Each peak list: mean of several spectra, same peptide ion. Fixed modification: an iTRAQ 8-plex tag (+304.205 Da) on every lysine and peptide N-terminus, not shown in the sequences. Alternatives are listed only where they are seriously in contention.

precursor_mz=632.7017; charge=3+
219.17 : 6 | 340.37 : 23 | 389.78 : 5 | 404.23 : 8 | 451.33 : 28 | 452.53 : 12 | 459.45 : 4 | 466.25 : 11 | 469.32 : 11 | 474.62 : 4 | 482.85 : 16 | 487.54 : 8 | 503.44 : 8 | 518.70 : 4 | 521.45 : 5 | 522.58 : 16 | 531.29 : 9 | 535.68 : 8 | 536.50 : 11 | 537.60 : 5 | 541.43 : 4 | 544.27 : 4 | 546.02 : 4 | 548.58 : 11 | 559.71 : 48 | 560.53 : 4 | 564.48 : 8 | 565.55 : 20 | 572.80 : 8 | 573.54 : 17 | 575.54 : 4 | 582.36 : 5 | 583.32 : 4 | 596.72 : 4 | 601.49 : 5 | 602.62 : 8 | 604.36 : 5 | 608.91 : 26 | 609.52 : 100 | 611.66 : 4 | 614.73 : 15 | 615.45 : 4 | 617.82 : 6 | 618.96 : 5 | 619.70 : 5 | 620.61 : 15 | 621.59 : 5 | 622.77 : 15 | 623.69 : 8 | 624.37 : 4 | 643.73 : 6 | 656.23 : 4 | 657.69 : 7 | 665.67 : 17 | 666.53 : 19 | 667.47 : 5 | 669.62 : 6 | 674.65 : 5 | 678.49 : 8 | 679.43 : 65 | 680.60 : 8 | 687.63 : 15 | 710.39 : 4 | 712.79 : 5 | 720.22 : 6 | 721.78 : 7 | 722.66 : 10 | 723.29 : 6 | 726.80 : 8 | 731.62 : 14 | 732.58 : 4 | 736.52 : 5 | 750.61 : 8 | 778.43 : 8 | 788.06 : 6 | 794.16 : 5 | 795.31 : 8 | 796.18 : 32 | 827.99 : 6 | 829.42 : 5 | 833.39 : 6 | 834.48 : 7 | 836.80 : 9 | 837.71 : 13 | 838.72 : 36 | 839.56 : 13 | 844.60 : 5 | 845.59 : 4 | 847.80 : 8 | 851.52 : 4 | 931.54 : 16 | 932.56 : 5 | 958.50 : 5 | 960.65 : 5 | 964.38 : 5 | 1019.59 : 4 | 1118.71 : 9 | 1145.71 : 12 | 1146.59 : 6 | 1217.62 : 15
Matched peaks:
m/z 340.37: y3^2
m/z 451.33: y1
m/z 503.44: y6^2
m/z 521.45: a2
m/z 531.29: b2-H2O
m/z 559.71: b8^2
m/z 582.36: y2
m/z 609.52: b9^2
m/z 679.43: y3
m/z 680.60: y3 13C
m/z 778.43: y4
m/z 834.48: b5
m/z 1019.59: b7
m/z 1118.71: b8
m/z 1217.62: b9
Plausible peptides:
* LMGDLGQVVPMK	0.99
Chemical formula: C70[13C]14H146N20[15N]2O22S2 | Calculated monoisotopic mass: 1895.0834 Da | Protein match: NADH dehydrogenase [ubiquinone] 1 alpha subcomplex subunit 9, mitochondrial (At2g20360, Q9SK66) | Position in protein: 111-122 | Species: Arabidopsis thaliana

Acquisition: Sample organism: Arabidopsis thaliana. Spectra were acquired by CID fragmentation. Fragments were measured at unit resolution, so match them within 0.5 m/z.